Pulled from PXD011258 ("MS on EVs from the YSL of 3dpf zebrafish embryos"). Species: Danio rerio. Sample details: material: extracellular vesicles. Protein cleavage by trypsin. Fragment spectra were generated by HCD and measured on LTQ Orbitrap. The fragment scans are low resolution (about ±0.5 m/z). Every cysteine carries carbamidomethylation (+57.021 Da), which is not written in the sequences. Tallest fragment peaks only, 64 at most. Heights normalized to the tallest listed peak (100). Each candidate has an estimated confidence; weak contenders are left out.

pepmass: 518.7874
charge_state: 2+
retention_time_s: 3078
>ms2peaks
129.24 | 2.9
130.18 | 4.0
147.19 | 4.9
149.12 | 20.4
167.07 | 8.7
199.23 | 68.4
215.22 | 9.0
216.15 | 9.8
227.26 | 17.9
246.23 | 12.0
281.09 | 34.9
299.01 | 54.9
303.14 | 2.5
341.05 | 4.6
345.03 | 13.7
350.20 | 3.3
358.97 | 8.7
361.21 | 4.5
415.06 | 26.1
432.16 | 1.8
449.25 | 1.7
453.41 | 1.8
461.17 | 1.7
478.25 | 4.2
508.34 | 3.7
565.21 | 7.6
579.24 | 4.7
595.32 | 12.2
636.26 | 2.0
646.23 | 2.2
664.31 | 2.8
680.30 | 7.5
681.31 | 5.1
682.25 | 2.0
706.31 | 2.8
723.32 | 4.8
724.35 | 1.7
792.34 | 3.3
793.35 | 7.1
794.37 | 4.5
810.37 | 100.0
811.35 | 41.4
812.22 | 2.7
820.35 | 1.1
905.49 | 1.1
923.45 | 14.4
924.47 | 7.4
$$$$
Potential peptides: {"IISQSFDVK": "low, 50%", "ILSQSFDVK": "low, 50%"}
Neutral mass: 1035.560 Da
Identified fragments for the leading candidate: 147.19: y1 | 246.23: y2 | 361.21: y3 | 508.34: y4 | 595.32: y5 | 723.32: y6 | 810.37: y7 | 923.45: y8 | 227.26: b2 | 130.18: y1-NH3 | 706.31: y6-NH3 | 792.34: y7-H2O | 793.35: y7-NH3 | 905.49: y8-H2O | 199.23: a2 | 724.35: y6 isotope | 794.37: y7-NH3 isotope | 811.35: y7 isotope | 924.47: y8 isotope